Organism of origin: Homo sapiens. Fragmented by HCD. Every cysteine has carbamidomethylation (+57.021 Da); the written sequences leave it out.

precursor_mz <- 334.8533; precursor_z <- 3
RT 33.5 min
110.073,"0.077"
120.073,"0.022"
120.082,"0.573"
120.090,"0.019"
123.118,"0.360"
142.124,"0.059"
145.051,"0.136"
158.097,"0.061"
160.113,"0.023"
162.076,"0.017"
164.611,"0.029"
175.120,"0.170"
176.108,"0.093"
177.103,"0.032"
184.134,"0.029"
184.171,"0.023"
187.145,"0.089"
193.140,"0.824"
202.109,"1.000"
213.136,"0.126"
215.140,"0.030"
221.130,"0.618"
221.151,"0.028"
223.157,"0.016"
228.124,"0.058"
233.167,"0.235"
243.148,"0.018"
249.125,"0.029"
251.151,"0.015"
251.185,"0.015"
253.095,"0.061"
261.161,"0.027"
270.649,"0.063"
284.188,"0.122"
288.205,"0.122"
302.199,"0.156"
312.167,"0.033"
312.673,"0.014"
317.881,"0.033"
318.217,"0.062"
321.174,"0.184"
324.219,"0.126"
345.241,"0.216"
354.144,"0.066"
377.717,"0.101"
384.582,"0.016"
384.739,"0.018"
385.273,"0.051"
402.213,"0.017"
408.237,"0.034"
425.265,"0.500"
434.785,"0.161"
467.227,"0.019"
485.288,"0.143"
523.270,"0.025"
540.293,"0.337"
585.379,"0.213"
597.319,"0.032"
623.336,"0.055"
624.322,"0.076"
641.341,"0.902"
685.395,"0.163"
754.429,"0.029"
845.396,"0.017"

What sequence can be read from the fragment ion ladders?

For the precursor at m/z 334.8533 in charge state 3+, the neutral mass is 1001.538 Da.

Take water plus a proton (19.018) as the start and read the y series from the C-terminus:
y1 175.120: +156.102 = R
y2 288.205: +113.085 = L/I
y3 425.265: +137.060 = H
y4 540.293: +115.028 = D
y5 641.341: +101.048 = T
y6 754.429: +113.088 = L/I
Last y -> MH+ (whole peptide): 248.12 = a gap that could be F + T

From these steps alone: [248.12]LTDHLR. L stands for leucine or isoleucine, which have the same mass.

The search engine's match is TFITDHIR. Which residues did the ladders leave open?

248.12 = TF (calculated 248.116)
Total: 1001.529 Da calculated, 1001.538 Da from the precursor.

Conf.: 99%
Peak annotations:
| m/z | ion |
|---|---|
| 110.073 | imm(H) |
| 120.082 | imm(F) |
| 175.120 | y1 |
| 187.145 | int(IT-CO) |
| 213.136 | y3++ |
| 215.140 | int(IT) |
| 221.130 | a2 |
| 223.157 | int(HI-CO) |
| 233.167 | int(FI-CO) |
| 249.125 | b2 |
| 251.151 | int(HI) |
| 253.095 | int(DH) |
| 261.161 | int(FI) |
| 270.649 | y4++ |
| 288.205 | y2 |
| 312.167 | y5-H2O++ |
| 321.174 | y5++ |
| 354.144 | int(TDH) |
| 377.717 | y6++ |
| 408.237 | y3-NH3 |
| 425.265 | y3 |
| 467.227 | int(ITDH) |
| 523.270 | y4-NH3 |
| 540.293 | y4 |
| 623.336 | y5-H2O |
| 641.341 | y5 |
| 754.429 | y6 |